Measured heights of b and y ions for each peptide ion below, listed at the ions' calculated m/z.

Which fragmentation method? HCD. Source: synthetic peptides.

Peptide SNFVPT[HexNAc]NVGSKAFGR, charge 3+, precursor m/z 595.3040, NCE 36
    175.119/40 = y1
    202.082/999 = b2
    232.140/20 = y2
    349.151/679 = b3
    379.209/30 = y3
    411.235/10 = y8^2
    448.219/30 = b4
    450.246/60 = y4
    468.257/90 = y9^2
    578.341/190 = y5
    665.373/40 = y6
    722.394/340 = y7
    821.463/90 = y8
    935.506/130 = y9

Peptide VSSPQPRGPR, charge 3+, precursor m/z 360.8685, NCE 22
    187.108/50 = b2
    291.677/10 = y5^2
    404.233/160 = y7^2
    447.749/519 = y8^2
    491.265/999 = y9^2

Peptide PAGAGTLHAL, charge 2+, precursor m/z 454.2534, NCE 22
    132.102/100 = y1
    169.097/549 = b2
    203.139/110 = y2
    226.119/110 = b3
    297.156/190 = b4
    340.198/130 = y3
    353.188/649 = b8^2
    354.177/50 = b5
    388.706/949 = b9^2
    453.282/60 = y4
    554.330/50 = y5
    568.309/100 = b7
    611.351/300 = y6
    682.388/60 = y7
    705.368/120 = b8
    739.410/999 = y8
    810.447/519 = y9